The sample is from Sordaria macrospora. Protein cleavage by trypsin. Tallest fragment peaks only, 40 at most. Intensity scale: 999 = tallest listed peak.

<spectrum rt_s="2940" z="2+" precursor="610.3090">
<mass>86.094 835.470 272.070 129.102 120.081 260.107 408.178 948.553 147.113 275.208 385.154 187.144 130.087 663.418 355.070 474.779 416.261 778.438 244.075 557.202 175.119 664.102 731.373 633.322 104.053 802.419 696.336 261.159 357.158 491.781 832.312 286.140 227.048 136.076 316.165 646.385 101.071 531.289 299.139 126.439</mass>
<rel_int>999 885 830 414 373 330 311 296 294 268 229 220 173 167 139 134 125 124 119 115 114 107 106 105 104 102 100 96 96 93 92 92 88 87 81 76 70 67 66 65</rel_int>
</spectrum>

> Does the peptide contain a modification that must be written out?
Yes, this peptide has carbamidomethylation on C1 and ammonia loss on Q2.

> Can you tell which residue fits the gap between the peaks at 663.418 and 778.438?
The separation is 115.020, consistent with aspartate (D) at residue mass 115.027.

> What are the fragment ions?
147.113 -> y1 +K; 275.208 -> y2 +K; 663.418 -> y5 +QFL; 778.438 -> y6 +D; 835.470 -> y7 +G; 948.553 -> y8 +L; 474.779 -> y8^2; 272.070 -> b2 +C(cam)Q(-nh3); 385.154 -> b3 +L; 557.202 -> b5 +GD; 129.102 -> y1-18; 130.087 -> y1-17; 244.075 -> a2; 357.158 -> a3; 261.159 -> int FL; 286.140 -> int LGD; 86.094 -> imm L/I; 101.071 -> imm Q; 120.081 -> imm F

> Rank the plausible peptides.
C(cam)Q(-nh3)LGDQFLKK [fairly high, 90%]